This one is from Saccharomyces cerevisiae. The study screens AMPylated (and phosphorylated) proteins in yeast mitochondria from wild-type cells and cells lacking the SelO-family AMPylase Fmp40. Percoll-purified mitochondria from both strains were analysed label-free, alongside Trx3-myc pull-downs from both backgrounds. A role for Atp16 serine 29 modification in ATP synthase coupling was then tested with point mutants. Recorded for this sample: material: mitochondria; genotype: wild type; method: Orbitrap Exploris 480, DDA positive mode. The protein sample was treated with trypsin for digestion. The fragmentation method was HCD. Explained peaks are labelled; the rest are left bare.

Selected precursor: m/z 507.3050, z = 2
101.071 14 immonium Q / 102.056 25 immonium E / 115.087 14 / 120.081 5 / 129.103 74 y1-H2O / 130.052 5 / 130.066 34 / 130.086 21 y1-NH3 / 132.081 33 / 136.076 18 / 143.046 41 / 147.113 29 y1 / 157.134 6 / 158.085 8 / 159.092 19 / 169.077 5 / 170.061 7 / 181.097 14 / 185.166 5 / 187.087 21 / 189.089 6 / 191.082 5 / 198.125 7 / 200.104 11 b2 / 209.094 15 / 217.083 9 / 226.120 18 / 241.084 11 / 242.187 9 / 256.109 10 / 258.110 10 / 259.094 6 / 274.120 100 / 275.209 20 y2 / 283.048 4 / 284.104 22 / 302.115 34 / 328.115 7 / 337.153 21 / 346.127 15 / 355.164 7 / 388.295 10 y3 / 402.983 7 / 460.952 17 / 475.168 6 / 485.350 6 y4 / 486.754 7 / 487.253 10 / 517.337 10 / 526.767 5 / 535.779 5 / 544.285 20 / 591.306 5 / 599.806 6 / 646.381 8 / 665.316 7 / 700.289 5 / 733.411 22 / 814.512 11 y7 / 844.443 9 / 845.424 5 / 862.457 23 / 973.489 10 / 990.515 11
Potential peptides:
  AQEVTPLKK [0.80]
Measured neutral mass: 1012.595 Da